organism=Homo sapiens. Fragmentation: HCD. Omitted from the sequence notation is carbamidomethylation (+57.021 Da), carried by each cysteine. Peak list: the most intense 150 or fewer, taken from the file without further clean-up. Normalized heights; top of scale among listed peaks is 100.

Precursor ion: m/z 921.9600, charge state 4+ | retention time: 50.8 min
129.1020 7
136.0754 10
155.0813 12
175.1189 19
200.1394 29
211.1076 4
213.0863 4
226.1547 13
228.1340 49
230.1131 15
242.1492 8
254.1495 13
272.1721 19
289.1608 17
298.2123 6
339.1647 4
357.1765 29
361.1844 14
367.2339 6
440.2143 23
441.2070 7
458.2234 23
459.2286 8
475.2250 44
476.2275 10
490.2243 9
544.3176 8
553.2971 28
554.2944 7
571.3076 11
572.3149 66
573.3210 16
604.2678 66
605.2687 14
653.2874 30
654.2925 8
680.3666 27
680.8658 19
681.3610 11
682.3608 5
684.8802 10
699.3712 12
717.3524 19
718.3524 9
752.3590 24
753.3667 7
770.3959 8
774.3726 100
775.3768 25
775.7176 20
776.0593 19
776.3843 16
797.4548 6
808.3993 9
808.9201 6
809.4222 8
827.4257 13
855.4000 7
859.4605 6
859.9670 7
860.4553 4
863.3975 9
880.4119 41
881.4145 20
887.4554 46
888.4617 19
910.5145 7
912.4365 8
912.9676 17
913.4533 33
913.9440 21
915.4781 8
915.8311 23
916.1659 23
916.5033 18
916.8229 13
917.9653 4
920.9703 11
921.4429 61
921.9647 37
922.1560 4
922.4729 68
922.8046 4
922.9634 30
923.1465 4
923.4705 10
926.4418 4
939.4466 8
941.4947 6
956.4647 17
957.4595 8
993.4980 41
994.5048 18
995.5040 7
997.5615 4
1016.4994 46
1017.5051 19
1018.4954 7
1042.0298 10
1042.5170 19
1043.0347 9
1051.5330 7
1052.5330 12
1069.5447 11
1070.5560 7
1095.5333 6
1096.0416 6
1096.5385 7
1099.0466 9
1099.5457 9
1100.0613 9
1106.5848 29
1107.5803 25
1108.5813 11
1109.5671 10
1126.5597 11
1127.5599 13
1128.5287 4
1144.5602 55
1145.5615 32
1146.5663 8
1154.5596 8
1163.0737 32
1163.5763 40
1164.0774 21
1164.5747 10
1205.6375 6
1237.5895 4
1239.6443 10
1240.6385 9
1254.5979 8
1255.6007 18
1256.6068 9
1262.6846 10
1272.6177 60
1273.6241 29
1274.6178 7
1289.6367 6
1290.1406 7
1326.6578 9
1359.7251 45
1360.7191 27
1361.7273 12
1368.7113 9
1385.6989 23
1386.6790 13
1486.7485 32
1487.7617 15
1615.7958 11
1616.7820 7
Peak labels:
m/z 175.12: y1
m/z 289.16: y2
m/z 475.23: y4
m/z 604.27: y5
m/z 717.35: y6
m/z 774.37: y7
m/z 887.46: y8
m/z 1016.50: y9
m/z 1144.56: y10
m/z 1272.62: y11
m/z 1385.70: y12
m/z 1486.75: y13
m/z 1615.80: y14
m/z 808.40: y14++
m/z 1095.53: b9
m/z 1254.60: y11-H2O
m/z 1255.60: y11-NH3
m/z 913.45: y16-NH3++
m/z 1237.59: y21-NH3++
m/z 339.16: int NLE-H2O
m/z 357.18: int NLE
m/z 458.22: int NLET
m/z 136.08: immonium Y
m/z 459.23: int NLET isotope
m/z 476.23: y4 isotope
m/z 605.27: y5 isotope
m/z 718.35: y6 isotope
m/z 775.38: y7 isotope
m/z 776.38: y7 2nd isotope
m/z 888.46: y8 isotope
m/z 1017.51: y9 isotope
m/z 1096.54: b9 isotope
m/z 1145.56: y10 isotope
m/z 1146.57: y10 2nd isotope
m/z 1256.61: y11-NH3 isotope
m/z 1273.62: y11 isotope
m/z 1274.62: y11 2nd isotope
m/z 1487.76: y13 isotope
Possible sequences:
* QYVWFNIGSVDTFERNLETLQQELGIEGENR - fairly confident, 85%
Monoisotopic mass: 3683.7856 Da; Precursor error: +6.9 ppm; Explained intensity: 35%; Bonds covered: 14 of 30; Source protein: Mitochondrial inner membrane m-AAA protease component AFG3L2 (AFG3L2, Q9Y4W6); Taxon: Homo sapiens; Neutral mass: 3683.811 Da; Stretches of unproven order: Q1-S9, V10-L17, G28-E29